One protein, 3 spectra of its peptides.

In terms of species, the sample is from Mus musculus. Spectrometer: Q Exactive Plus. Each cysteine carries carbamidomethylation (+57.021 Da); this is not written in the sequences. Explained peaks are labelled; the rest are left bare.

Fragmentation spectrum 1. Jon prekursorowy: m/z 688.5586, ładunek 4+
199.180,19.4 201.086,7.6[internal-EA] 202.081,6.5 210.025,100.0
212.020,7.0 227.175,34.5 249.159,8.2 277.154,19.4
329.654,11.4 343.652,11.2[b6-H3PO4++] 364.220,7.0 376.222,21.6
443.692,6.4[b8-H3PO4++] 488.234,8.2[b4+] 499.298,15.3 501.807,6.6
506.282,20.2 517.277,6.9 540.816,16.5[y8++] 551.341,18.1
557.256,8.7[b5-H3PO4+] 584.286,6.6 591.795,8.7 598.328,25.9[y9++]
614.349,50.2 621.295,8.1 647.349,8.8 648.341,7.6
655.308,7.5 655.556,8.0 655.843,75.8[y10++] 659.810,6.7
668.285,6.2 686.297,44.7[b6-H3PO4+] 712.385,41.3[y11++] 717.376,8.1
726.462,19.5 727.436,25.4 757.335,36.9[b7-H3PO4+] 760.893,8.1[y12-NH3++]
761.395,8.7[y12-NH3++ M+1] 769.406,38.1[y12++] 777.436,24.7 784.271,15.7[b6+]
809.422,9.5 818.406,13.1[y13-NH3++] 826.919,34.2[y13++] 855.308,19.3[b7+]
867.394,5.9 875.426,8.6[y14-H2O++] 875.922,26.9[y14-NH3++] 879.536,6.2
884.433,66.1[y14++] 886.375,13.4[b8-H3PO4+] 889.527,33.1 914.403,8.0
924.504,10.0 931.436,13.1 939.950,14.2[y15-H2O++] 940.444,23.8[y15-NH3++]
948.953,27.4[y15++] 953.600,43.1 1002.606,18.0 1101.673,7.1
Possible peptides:
1. KETES(ph)EAEDDNLDDLERHLREK (0.90)
2. KET(ph)ESEAEDDNLDDLERHLREK (0.10)

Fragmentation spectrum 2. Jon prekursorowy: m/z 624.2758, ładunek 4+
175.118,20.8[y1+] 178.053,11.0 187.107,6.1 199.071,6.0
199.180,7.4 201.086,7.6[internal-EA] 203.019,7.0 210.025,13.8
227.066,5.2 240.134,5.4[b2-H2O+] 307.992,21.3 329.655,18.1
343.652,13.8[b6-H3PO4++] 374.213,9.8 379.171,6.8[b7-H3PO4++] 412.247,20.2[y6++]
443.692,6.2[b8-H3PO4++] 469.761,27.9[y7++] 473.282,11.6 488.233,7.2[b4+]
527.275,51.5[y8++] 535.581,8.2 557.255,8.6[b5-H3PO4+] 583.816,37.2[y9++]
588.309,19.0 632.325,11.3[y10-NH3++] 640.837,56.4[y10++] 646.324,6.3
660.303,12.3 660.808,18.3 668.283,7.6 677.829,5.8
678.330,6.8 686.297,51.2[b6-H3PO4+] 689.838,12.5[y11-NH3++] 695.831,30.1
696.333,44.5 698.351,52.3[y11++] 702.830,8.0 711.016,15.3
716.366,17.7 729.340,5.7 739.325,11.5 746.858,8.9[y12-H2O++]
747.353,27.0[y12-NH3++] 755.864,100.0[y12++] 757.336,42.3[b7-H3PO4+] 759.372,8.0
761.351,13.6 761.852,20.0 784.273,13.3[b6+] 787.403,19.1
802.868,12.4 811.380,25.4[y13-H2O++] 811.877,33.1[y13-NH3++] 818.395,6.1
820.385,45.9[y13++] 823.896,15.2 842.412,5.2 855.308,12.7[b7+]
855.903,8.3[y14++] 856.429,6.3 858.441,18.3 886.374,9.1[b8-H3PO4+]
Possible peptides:
1. KETES(ph)EAEDDNLDDLERHLR (0.85)
2. KET(ph)ESEAEDDNLDDLERHLR (0.15)

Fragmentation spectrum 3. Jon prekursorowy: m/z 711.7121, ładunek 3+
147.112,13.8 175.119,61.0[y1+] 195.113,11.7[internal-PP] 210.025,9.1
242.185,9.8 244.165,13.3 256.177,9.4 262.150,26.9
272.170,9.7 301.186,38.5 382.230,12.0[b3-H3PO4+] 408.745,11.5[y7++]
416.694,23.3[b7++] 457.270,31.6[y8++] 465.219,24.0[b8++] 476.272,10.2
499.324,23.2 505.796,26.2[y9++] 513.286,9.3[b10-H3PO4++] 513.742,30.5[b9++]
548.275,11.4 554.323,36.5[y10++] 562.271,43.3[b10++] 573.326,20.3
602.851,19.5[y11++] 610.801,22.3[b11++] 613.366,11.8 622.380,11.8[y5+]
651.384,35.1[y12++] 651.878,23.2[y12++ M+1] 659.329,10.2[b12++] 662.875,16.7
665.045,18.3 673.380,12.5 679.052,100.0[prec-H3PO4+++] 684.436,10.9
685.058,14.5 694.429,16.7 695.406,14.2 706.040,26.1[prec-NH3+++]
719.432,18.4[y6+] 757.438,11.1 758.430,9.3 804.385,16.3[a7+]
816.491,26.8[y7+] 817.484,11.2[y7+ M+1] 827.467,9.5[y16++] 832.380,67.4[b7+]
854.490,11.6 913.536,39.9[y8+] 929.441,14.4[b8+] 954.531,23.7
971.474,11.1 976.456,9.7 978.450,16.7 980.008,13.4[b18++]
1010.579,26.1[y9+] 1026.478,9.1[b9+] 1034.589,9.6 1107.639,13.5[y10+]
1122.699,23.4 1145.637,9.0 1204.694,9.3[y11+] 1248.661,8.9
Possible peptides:
1. RRS(ph)PSPAPPPPPPPPPPRR (0.95)

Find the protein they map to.
Serine/arginine repetitive matrix protein 1 (Srrm1, Q52KI8).

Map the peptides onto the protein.
RRSPSPAPPPPPPPPPPRR (570-588), KETESEAEDDNLDDLERHLR (911-930), KETESEAEDDNLDDLERHLREK (911-932).

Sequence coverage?
41 of 946 residues (4%).